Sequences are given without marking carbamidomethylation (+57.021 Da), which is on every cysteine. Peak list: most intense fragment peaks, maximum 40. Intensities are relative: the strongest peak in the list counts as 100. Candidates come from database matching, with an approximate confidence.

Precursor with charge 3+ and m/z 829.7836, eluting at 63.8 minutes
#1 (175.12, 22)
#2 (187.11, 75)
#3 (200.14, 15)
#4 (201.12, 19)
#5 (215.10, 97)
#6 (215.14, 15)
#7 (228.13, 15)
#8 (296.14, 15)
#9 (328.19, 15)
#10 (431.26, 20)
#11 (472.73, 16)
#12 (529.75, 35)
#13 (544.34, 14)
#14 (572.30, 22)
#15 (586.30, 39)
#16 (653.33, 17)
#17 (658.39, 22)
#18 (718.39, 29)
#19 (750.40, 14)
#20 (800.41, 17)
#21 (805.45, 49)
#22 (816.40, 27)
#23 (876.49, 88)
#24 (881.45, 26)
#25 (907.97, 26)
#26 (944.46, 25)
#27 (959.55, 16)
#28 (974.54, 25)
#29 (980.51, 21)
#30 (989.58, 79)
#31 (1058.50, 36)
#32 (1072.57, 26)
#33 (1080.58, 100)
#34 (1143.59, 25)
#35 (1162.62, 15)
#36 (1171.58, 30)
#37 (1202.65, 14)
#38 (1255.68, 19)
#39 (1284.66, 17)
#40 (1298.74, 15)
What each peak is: 431.26 y_4, 544.34 y_5, 658.39 y_6, 805.45 y_7, 876.49 y_8, 989.58 y_9, 974.54 y_17++, 1080.58 y_19++, 215.10 b_2, 328.19 b_3, 881.45 b_8, 980.51 b_9, 1143.59 b_10, 572.30 b_10++, 200.14 y_2-H2O, 201.12 y_2-NH3, 187.11 a_2, 228.13 int. QV, 653.33 int. PDGRQV
ID: DVIPDGRQVYQNLLAFNLNVAK
Chance of being right: 0.99
Other contenders: none
Molecular formula: C112H179N31O33 | Theoretical neutral mass: 2486.3282 Da | Precursor mass error: +0.3 ppm | Matched intensity: 62% | Backbone bonds with an ion: 12 of 21 | Taxon: Drosophila melanogaster | Precursor neutral mass: 2486.329 Da | Residues whose order the peaks leave open: D1-V2, P4-D5, G6-Q8, Q11-L13, N19-K22

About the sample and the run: Organism: Drosophila melanogaster. Sample conditions: material: ovary; genotype: transgenic Zucchini-TurboID; treatment: bait: Zucchini-TurboID; extract: streptavidin-enriched biotinylated peptides. The peptides come from proteins digested with trypsin. Fragmentation: HCD; instrument: Orbitrap Eclipse.